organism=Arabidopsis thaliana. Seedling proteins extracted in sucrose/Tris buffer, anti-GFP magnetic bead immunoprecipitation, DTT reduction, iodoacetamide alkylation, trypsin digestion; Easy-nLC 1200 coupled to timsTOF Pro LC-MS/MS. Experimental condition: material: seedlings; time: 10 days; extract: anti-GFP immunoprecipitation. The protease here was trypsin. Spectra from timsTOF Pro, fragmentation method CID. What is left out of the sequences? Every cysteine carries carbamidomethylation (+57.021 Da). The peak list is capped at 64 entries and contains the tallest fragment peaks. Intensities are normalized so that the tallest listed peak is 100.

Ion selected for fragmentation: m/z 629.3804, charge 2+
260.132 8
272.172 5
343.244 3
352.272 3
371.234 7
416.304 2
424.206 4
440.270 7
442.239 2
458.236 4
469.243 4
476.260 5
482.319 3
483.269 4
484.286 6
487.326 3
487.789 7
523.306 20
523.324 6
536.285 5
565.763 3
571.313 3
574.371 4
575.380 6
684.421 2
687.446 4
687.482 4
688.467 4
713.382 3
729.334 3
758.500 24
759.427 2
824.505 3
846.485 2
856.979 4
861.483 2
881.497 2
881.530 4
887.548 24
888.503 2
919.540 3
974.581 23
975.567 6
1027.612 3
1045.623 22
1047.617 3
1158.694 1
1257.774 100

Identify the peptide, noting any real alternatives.
  VIASEALSAIRK 99%

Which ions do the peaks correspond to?
y8: 887.548
y7: 758.500
y9: 974.581
y10: 1045.623
y10 2+: 523.306
b4: 371.234
y9 2+: 487.789
y5: 574.371
y6: 687.446
y4: 487.326
b6: 571.313
y10-H2O: 1027.612
y3: 416.304
y11: 1158.694

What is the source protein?
Translation factor GUF1 homolog, chloroplastic (At5g08650, Q9FNM5), residues 618 to 629.

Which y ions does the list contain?
y3, y4, y5, y6, y7, y8, y9, y10 and y11.